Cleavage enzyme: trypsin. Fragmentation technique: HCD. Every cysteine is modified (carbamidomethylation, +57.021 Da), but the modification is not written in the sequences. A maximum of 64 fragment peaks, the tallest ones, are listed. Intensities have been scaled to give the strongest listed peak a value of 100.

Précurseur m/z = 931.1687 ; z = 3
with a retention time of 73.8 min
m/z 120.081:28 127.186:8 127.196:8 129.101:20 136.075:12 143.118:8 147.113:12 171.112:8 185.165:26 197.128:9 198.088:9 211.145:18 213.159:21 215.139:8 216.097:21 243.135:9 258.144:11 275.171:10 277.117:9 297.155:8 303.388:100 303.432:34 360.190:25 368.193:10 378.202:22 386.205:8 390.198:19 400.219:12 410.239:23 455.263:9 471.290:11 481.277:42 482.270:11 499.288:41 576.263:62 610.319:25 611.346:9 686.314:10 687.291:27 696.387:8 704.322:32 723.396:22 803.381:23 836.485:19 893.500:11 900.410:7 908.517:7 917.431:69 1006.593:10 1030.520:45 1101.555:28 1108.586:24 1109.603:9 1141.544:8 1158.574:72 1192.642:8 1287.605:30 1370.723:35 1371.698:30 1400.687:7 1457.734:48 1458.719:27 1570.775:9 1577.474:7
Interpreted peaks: 147.113: y1 | 275.171: y2 | 390.198: y3 | 576.263: y5 | 704.322: y6 | 803.381: y7 | 917.431: y8 | 1030.520: y9 | 1101.555: y10 | 1158.574: y11 | 1287.605: y12 | 1400.687: y13 | 1457.734: y14 | 213.159: b2 | 499.288: b5 | 908.517: b9 | 1108.586: b11 | 129.101: y1-H2O | 258.144: y2-NH3 | 686.314: y6-H2O | 687.291: y6-NH3 | 900.410: y8-NH3 | 1141.544: y11-NH3 | 410.239: b4-H2O | 481.277: b5-H2O | 185.165: a2 | 471.290: a5 | 143.118: internal-LG-CO | 171.112: internal-LG | 198.088: internal-NT-H2O | 211.145: internal-PL | 215.139: internal-EL-CO | 216.097: internal-NT | 243.135: internal-EL | 386.205: internal-VNTA | 455.263: internal-INVQ | 610.319: internal-PLAQAE
Suggested sequence: LVNTAPLAQAELLGLEGAINVQGEDQK
Chance of being right: 99%
PTMs: none | Precursor mass error: +2.8 ppm | Backbone bonds with an ion: 17 of 26 | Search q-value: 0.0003 | Neutral mass: 2790.484 Da | Stretches of unproven order: L1-V2, N3-A5, P6-Q9, A10-E11, G23-E24